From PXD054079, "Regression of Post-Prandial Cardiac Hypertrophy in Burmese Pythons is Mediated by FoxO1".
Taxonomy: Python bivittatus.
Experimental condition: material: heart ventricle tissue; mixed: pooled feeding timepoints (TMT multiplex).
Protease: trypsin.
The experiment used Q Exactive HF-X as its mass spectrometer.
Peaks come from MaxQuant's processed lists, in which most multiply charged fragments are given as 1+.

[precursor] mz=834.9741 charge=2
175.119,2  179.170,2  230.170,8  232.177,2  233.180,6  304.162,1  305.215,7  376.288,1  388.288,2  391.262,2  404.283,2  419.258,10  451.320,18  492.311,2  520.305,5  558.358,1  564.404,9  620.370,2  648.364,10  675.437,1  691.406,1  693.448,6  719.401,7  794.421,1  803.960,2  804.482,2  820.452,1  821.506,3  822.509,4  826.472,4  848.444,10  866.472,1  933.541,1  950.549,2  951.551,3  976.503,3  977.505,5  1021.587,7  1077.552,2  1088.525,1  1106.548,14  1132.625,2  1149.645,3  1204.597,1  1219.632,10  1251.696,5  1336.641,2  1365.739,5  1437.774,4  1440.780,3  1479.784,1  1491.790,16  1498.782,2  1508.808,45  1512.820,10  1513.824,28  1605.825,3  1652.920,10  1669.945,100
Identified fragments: y1+ +K[TMTpro] 451.320, y2+ +L 564.404, y3+ +E 693.448, y4+ +Q 821.506, y5+ +E 950.549, y6+ +A 1021.587, y7+ +Q 1149.645, b1+ +[TMTpro]-N 419.258, b2+ +T 520.305, b3+ +Q 648.364, b4+ +A 719.401, b5+ +E 848.444, b6+ +Q 976.503, y3-H2O+ 675.437, y4-NH3+ 804.482, y7-NH3+ 1132.625, b7-NH3+ 1088.525, a1+ 391.262, a2+ 492.311, a3+ 620.370, a4+ 691.406, a5+ 820.452, whole tag 305.215
Best candidate: [TMTpro]-NTQAEQELK[TMTpro], confident, 99%
Modifications: a TMTpro tag on the N-terminus and a TMTpro tag on K9 | Molecular formula: C59[13C]14H123N15[15N]4O24 | Calculated mass: 1667.9339 Da | Precursor error: -0.2 ppm | Protein match: DnaJ homolog subfamily C member 7 (DNAJC7, A0A9F2QC32) | Residues: 142-150 | Protein's organism: Python bivittatus | Precursor neutral mass: 1667.934 Da | Residues whose order the peaks leave open: none